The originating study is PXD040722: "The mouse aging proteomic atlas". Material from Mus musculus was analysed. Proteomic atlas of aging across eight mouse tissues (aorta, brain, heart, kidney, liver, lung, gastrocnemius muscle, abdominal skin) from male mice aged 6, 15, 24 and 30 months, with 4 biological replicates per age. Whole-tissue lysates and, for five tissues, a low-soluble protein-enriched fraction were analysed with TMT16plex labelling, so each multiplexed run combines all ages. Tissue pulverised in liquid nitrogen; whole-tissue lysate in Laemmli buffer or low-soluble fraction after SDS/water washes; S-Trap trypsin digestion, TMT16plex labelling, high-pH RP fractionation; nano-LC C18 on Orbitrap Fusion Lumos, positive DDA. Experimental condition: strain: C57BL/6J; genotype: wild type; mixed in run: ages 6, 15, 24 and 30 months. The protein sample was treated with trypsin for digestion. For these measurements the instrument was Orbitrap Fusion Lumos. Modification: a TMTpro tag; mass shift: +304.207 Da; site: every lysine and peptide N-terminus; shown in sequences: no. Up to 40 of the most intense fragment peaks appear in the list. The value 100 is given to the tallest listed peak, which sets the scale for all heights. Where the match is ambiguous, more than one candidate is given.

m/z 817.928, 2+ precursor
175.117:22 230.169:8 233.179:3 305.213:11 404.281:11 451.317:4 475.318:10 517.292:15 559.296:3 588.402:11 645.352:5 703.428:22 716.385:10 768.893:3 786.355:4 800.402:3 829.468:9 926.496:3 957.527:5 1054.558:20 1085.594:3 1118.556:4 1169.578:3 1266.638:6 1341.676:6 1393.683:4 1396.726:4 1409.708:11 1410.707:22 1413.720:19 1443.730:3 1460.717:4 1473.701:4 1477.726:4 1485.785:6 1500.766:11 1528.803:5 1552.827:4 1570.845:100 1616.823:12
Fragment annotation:
175.117: y1
1118.556: y9
517.292: b2
645.352: b3
716.385: b4
829.468: b5
957.527: b6
1085.594: b7
1460.717: b10
926.496: y8-CH4SO
1054.558: y9-CH4SO
1169.578: y10-CH4SO
1396.726: b10-CH4SO
305.213: intact tag
Leading candidate: PDQALQQM(+15.99)LDR (0.99)
Modified residues: oxidation on M8
Monoisotopic mass: 1633.8418 Da
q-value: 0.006
Species: Mus musculus
Stretches of unproven order: P1-D2, M8-D10